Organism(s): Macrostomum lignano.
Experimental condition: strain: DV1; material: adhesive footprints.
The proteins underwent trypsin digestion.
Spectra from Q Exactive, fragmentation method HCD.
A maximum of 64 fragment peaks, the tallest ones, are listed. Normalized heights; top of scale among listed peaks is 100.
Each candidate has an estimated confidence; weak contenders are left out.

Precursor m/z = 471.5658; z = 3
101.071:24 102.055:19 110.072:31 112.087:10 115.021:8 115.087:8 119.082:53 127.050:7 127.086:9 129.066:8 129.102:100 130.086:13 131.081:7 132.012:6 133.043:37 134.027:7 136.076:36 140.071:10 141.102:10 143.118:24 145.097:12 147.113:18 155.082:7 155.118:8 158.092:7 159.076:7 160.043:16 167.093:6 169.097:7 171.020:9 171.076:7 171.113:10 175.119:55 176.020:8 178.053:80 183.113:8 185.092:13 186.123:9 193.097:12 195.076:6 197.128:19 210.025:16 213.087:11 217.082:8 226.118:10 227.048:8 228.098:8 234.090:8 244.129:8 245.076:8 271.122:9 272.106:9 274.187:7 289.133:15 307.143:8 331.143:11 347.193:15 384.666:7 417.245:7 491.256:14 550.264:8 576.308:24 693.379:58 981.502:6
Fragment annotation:
101.071 immonium Q
110.072 immonium H
112.087 immonium R-NH3
133.043 immonium C(cam)
158.092 y1-NH3
175.119 y1
234.090 a2
274.187 y2
331.143 internal C(+57.02)GL
347.193 y5^2
491.256 y7^2
576.308 y9^2
693.379 y5
981.502 y7
Suggested sequence: TC(+57.02)GLC(+57.02)KPH(+57.02)QVR (70%); else anything else (30%)
Precursor neutral mass: 1411.676 Da